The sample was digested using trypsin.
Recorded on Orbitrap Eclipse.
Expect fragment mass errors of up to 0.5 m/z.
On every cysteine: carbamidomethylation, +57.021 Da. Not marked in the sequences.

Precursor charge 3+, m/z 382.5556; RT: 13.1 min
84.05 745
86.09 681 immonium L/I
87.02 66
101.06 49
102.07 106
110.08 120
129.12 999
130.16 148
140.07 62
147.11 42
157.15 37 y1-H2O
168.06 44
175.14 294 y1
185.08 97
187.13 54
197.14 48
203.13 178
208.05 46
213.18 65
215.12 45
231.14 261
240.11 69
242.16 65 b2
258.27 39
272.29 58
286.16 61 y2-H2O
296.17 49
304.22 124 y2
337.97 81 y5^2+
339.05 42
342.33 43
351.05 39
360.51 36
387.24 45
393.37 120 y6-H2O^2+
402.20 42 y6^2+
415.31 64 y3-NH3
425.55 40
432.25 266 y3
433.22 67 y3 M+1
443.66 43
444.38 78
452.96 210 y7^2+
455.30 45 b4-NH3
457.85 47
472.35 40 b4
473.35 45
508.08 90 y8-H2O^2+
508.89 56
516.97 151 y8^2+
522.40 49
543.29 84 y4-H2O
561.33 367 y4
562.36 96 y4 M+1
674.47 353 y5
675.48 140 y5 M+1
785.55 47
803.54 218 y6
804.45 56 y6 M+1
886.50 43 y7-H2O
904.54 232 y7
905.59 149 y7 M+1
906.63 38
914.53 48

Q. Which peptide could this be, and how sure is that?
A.
1) LKTEIEKER	0.99

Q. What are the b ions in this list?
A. b2 and b4.